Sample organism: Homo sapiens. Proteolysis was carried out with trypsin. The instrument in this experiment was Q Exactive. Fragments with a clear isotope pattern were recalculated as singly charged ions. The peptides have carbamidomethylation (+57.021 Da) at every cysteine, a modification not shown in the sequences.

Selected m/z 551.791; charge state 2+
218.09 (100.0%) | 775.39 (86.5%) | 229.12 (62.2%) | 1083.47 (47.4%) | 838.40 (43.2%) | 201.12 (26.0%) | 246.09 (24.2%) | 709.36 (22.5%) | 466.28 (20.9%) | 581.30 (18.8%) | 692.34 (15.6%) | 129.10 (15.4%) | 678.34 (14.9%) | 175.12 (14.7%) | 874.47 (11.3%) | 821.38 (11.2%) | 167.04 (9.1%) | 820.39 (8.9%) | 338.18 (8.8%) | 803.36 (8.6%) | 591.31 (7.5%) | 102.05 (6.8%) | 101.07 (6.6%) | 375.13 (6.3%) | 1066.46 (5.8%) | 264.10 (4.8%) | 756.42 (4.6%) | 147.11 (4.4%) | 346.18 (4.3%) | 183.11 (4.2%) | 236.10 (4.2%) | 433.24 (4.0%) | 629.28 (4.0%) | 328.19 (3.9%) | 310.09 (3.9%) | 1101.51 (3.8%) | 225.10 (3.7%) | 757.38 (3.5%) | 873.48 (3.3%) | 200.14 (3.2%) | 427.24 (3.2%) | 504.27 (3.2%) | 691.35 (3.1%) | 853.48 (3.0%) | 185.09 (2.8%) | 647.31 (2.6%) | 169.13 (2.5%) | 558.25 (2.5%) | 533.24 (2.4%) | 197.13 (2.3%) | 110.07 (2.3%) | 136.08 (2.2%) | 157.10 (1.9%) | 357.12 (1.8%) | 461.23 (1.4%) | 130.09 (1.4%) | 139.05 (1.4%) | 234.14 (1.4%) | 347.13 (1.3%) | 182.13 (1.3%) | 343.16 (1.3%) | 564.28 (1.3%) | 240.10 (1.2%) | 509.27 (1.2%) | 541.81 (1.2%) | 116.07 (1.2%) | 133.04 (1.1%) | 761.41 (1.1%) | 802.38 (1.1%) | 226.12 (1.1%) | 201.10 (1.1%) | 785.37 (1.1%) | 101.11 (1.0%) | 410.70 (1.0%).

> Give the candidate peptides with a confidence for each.
VEVPSSASQAK (confidence 0.99)

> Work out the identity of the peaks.
101.07 imm. Q
101.11 imm. K
102.05 imm. E
129.10 y1-H2O
130.09 y1-NH3
147.11 y1
200.14 y2-H2O
201.12 a2
229.12 b2
328.19 b3
343.16 int(PSSA)
433.24 y4
504.27 y5
558.25 int(PSSASQ)
591.31 y6
678.34 y7
757.38 b8
775.39 y8
874.47 y9

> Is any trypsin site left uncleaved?
Count: 0.

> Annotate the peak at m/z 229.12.
m/z 229.12 is identified as b2, representing the first 2 residues (VE), charge 1+.